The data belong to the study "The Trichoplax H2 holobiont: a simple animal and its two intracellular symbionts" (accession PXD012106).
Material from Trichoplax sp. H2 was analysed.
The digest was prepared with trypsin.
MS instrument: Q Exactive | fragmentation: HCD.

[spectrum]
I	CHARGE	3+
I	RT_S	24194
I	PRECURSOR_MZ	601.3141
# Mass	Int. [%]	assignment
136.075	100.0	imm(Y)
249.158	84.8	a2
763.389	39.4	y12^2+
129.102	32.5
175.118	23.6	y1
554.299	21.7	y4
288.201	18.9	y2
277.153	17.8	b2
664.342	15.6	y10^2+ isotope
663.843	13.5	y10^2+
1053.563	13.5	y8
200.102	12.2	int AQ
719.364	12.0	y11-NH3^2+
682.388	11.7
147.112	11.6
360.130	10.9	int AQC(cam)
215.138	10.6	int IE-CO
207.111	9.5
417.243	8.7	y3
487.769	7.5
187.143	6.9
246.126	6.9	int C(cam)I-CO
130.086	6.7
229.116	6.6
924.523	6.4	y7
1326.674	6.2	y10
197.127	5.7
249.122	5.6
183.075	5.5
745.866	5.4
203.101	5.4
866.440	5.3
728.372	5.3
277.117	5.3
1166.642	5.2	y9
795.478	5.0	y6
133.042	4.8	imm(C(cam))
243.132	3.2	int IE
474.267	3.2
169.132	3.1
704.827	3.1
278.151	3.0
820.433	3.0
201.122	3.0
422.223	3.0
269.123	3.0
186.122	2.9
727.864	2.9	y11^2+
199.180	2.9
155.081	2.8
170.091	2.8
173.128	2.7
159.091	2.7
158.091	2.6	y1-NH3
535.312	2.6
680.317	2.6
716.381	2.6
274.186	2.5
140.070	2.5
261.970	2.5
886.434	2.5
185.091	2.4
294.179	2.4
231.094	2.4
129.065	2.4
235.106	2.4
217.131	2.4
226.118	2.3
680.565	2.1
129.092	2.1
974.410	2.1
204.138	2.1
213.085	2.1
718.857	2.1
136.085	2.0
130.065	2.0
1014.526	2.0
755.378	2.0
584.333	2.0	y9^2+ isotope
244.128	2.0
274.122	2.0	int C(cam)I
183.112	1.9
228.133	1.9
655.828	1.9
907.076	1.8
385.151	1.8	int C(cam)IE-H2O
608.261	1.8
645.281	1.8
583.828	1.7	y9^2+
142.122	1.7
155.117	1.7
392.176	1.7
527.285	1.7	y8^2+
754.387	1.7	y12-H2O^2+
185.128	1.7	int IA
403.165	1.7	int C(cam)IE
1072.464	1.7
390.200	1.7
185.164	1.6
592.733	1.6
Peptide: YIAQC(cam)IEEIKHELR
How sure: high
PTMs: carbamidomethylation on C5; Elemental formula: C79H128N22O24S; Cleavages seen: 11 of 13; Protein: AP-3 complex subunit delta (TRIADDRAFT_29995, B3S667); Protein positions: 24-37; Observed mass: 1800.920 Da; Order not fixed by the main ion series: Y1-I2, I9-K10